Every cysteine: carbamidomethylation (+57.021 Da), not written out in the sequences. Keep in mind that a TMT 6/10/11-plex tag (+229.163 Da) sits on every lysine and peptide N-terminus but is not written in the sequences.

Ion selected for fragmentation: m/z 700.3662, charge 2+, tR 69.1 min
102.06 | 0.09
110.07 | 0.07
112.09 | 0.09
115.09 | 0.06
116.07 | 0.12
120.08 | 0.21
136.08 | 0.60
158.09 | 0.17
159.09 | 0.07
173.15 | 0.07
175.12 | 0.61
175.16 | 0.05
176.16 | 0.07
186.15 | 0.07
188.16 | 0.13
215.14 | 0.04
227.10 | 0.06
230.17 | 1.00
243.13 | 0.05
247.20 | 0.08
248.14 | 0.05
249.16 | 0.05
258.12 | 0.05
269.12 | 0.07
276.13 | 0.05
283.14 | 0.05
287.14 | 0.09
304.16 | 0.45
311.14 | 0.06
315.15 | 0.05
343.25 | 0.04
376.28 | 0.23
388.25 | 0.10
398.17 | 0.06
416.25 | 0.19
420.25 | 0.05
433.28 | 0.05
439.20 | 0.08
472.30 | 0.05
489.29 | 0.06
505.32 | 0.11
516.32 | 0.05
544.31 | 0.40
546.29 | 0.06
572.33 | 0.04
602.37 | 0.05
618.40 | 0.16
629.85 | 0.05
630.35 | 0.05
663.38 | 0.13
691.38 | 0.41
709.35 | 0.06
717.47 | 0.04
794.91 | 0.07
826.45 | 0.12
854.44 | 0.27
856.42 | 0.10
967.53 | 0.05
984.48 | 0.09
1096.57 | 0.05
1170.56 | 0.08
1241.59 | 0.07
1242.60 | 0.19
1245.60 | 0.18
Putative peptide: WQFYLEER (0.99)
Chemical formula: C64[13C]4H95N14[15N]O17; Calculated monoisotopic mass: 1398.7135 Da; Precursor mass error: +3.1 ppm; Explained intensity: 69%; Bonds covered: 7 of 7; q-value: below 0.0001; Organism: Mus musculus; Measured neutral mass: 1398.718 Da
Peak annotations: immonium E (102.06), immonium R-17 (112.09), immonium F (120.08), immonium Y (136.08), y1-17 (158.09), immonium W (159.09), y1 (175.12), int. LE-28 (215.14), tag ion (230.17), int. LE (243.13), int. QF-28 (248.14), int. QF (276.13), int. FY-28 (283.14), y2-17 (287.14), y2 (304.16), int. FY (311.14), a1 (388.25), b1 (416.25), int. QFY (439.20), a2 (516.32), b2 (544.31), y4 (546.29), a3 (663.38), b3 (691.38), y5 (709.35), a4 (826.45), b4 (854.44), y6 (856.42), b5 (967.53), y7 (984.48), b6 (1096.57)

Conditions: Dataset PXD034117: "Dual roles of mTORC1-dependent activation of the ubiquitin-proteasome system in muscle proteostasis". In terms of species, the sample is from Mus musculus. Protein cleavage by trypsin. Instrument for these spectra: Q Exactive HF.